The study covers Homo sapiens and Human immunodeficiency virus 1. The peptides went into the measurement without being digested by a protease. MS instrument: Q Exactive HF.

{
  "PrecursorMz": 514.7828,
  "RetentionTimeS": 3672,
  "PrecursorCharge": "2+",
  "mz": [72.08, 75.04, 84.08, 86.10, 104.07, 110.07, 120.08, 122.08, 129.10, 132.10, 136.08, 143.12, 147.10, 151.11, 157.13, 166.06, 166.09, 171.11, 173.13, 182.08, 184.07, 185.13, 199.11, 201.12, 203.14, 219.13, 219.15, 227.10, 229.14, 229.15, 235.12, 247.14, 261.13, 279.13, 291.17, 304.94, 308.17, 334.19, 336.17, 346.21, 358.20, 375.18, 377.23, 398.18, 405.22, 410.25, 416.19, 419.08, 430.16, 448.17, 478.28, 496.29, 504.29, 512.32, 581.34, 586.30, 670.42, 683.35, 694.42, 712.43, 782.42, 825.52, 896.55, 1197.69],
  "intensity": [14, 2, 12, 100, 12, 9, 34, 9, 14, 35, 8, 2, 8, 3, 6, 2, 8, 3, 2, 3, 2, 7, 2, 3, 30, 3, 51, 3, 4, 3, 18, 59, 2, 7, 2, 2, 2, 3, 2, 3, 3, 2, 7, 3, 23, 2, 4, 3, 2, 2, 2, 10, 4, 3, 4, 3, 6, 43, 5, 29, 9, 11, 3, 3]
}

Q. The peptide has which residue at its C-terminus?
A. That is tyrosine (Y).

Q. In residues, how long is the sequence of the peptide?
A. Length: 9 residues.

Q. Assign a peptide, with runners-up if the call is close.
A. FVVPGIHPY - very high

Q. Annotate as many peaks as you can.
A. 182.08 (y1), 279.13 (y2), 416.19 (y3), 586.30 (y5), 683.35 (y6), 782.42 (y7), 247.14 (b2), 346.21 (b3), 398.18 (y3-18), 219.15 (a2), 143.12 (internal GI-28), 171.11 (internal GI), 235.12 (internal HP), 308.17 (internal GIH), 405.22 (internal PGIH), 72.08 (V immonium), 86.10 (L/I immonium), 110.07 (H immonium), 120.08 (F immonium), 136.08 (Y immonium)

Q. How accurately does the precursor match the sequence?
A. A theoretical m/z of 514.7818 puts the error at +1.9 ppm.

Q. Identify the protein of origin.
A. Xaa-Arg dipeptidase (PM20D2, Q8IYS1, Homo sapiens), residues 359 to 367.

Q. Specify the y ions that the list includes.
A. y1, y2, y3, y5, y6 and y7.